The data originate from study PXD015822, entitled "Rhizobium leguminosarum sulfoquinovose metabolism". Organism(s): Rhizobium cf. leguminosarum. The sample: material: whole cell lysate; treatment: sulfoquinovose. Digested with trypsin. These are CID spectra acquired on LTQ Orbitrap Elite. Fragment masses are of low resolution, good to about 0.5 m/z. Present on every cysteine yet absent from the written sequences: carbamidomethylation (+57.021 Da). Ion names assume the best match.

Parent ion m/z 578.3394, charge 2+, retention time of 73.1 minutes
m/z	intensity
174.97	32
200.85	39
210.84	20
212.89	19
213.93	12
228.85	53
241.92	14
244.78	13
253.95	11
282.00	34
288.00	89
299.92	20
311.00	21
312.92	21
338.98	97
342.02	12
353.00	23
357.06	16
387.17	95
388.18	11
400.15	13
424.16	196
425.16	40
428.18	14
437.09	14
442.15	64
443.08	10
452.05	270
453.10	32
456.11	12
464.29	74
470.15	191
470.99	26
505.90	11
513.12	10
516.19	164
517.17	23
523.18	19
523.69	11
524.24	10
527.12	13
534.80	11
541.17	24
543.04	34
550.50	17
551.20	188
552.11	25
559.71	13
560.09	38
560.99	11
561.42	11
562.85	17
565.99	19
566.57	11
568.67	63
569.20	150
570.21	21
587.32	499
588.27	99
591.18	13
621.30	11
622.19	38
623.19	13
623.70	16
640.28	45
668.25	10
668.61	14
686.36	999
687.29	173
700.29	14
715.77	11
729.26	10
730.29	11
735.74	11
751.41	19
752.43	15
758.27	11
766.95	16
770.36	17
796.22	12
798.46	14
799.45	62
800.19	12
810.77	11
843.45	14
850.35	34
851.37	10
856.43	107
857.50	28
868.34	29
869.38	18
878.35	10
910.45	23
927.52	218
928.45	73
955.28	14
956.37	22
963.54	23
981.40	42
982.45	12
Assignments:
mz,ion
174.97,y1
288.00,y2
387.17,y3
516.19,y4
587.32,y5
686.36,y6
799.45,y7
856.43,y8
927.52,y9
464.29,y9++
470.15,b5
640.28,b7
868.34,b9
981.40,b10
910.45,y9-NH3
282.00,b3-H2O
338.98,b4-H2O
452.05,b5-H2O
551.20,b6-H2O
622.19,b7-H2O
850.35,b9-H2O
963.54,b10-H2O
442.15,a5
388.18,y3 isotope
453.10,b5-H2O isotope
470.99,b5 isotope
517.17,y4 isotope
552.11,b6-H2O isotope
588.27,y5 isotope
623.19,b7-H2O isotope
687.29,y6 isotope
851.37,b9-H2O isotope
857.50,y8 isotope
869.38,b9 isotope
928.45,y9 isotope
982.45,b10 isotope
Suggested sequence: EVAGIVAEVIR, probability 99%
Mods: none; Calculated monoisotopic mass: 1154.6659 Da; Precursor error: -1.4 ppm; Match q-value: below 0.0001; Order not shown by the fragments: E1-V2